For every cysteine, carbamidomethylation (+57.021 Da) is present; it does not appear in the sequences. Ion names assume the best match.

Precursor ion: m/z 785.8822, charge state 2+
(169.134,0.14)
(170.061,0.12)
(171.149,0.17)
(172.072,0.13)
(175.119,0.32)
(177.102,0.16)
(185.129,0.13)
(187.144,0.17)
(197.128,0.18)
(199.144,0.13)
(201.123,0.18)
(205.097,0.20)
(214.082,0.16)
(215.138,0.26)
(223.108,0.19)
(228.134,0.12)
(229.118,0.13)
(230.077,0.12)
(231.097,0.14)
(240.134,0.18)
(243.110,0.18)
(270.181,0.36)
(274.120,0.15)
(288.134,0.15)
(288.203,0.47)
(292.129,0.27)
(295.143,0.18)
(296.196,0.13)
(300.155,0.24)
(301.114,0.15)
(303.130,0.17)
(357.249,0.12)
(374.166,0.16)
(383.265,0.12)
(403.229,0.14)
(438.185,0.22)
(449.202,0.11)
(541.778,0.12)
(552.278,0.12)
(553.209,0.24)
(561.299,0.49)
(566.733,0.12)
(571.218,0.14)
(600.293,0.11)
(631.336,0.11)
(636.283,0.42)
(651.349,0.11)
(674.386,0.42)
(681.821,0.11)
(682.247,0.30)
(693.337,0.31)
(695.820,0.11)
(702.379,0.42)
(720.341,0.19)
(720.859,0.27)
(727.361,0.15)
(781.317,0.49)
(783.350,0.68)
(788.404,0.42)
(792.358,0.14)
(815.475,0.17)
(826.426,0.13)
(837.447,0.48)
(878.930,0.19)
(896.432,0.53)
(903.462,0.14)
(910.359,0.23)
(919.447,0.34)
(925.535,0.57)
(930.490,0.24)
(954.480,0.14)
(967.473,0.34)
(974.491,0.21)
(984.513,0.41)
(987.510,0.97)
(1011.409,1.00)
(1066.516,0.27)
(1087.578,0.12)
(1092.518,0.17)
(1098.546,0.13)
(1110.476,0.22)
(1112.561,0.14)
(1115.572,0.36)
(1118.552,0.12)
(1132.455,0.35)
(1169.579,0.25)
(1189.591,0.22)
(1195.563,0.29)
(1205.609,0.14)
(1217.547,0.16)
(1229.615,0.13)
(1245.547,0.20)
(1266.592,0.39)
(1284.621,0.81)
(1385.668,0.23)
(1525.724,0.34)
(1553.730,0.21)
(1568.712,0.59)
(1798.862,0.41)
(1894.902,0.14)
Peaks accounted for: y5 = 561.30; y7 = 837.45; y6 = 674.39; y8 = 984.51; y1 = 175.12; b2 = 288.13; y9 = 1112.56; y3 = 403.23
Peptide call: WTNGQFYLGTVER (confidence 90%)
Mods: none
Formula: C72H103N19O21
Calculated monoisotopic mass: 1569.7576 Da
Mass error: -4.9 ppm
Matched intensity: 10%
Cleavages seen: 8 of 12
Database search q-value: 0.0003
Protein: Tudor domain-containing protein (NEMVEDRAFT_v1g247841, A7SWQ8)
Residues: 441-453
Protein's organism: Nematostella vectensis
Observed mass: 1569.750 Da
Probably co-isolated: GFSYQGDIALDDIR (2+, m/z 785.38): b2 = 205.10; y2 = 288.20; b3 = 292.13; y5 = 631.34; y6 = 702.38; y8 = 930.49; y9 = 987.51; y10 = 1115.57

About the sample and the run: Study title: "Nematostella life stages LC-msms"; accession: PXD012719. The analysed material came from Nematostella vectensis. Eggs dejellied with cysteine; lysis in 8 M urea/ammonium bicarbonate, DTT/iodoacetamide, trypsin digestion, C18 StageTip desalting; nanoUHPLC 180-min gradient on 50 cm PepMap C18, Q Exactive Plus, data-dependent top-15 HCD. Cleavage enzyme: trypsin. Fragment peaks have been charge-reduced to 1+ wherever their charge could be determined.